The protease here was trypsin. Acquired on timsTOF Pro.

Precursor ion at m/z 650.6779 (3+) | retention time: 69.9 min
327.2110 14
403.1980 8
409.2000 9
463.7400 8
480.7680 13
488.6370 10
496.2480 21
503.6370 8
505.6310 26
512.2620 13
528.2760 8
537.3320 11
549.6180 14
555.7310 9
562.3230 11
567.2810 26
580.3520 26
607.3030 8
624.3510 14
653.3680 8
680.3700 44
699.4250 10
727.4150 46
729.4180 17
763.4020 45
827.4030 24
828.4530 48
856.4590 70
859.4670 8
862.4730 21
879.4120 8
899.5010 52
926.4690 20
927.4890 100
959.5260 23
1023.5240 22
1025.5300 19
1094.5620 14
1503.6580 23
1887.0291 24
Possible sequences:
1. [Carbamidomethyl]-RLVPGFEAPVM[Oxidation]LAYSAR, likely, 70%
2. other, unlikely, 30%
Observed mass: 1949.012 Da
Assignments: 327.2110 -> b2, 463.7400 -> y8++, 496.2480 -> y4, 512.2620 -> y9++, 562.3230 -> b10++, 567.2810 -> y5, 580.3520 -> b5, 680.3700 -> y6, 699.4250 -> a6, 727.4150 -> b6, 763.4020 -> y7-CH4SO, 827.4030 -> y7, 856.4590 -> b7, 862.4730 -> y8-CH4SO, 899.5010 -> a8, 926.4690 -> y8, 927.4890 -> b8, 959.5260 -> y9-CH4SO, 1023.5240 -> y9, 1094.5620 -> y10